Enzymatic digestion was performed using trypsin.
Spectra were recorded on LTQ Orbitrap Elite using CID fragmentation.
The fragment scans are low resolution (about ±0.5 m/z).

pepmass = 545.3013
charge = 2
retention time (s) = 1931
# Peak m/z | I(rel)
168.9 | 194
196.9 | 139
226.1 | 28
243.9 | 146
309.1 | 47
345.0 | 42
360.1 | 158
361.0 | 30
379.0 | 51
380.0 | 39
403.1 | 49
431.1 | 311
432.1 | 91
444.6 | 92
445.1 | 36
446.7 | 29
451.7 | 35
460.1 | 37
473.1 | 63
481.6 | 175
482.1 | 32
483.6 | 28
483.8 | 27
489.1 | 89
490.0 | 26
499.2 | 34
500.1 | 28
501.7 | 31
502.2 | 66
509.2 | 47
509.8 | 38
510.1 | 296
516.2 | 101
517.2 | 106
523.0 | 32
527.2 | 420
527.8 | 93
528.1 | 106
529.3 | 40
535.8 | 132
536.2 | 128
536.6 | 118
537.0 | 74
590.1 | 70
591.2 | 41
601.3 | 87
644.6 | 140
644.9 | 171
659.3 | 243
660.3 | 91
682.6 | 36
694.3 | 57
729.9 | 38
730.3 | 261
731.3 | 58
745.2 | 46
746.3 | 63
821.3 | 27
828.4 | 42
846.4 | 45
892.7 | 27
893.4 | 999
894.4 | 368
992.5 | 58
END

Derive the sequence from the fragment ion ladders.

The precursor sits at m/z 545.3013 with charge 2+, so the neutral mass is 1088.588 Da.

The y ions, taken from the C-terminus, build up from water plus a proton (19.018):
y2 243.9: +224.9 = a gap, perhaps K/Q + P
y3 345.0: +101.1 = T
y4 432.1: +87.1 = S
y5 489.1: +57.0 = G
y7 659.3: +170.2 = a gap, perhaps A + V, or G + L/I
y8 730.3: +71.0 = A
y9 893.4: +163.1 = Y
y10 992.5: +99.1 = V
Subtracting the last y ion from MH+: 97.1 = P

b ions, from the N-terminus, starting at a proton (1.007):
b2 196.9: +195.9 = a gap, perhaps P + V
b3 360.1: +163.2 = Y
b4 431.1: +71.0 = A
b6 601.3: +170.2 = a gap, perhaps A + V, or G + L/I
b8 745.2: +143.9 = a gap, perhaps G + S
b9 846.4: +101.2 = T
Step from the last b ion to MH+ less water: 225.2 = a gap, perhaps K/Q + P

From these steps alone: PVYA[gap 170.2]GST[gap 224.9].

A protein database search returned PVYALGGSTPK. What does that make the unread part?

Gap 170.2 -> LG (170.106)
Gap 224.9 -> PK (225.148)
Total: 1088.587 Da calculated, 1088.588 Da from the precursor.

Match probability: 0.99
Fragment matches:
m/z 893.4: y_9
m/z 894.4: y_9 13C
m/z 431.1: b_4
m/z 730.3: y_8
m/z 659.3: y_7
m/z 168.9: a_2
m/z 360.1: b_3
m/z 243.9: y_2
m/z 196.9: b_2
m/z 536.2: parent-H2O 2+
m/z 516.2: a_5
m/z 432.1: y_4
m/z 660.3: y_7 13C
m/z 489.1: y_5
m/z 601.3: b_6
m/z 731.3: y_8 13C
m/z 992.5: y_10
m/z 403.1: a_4
m/z 745.2: b_8
m/z 846.4: b_9
m/z 828.4: b_9-H2O
m/z 345.0: y_3
m/z 361.0: b_3 13C
m/z 226.1: y_2-H2O
m/z 490.0: y_5 13C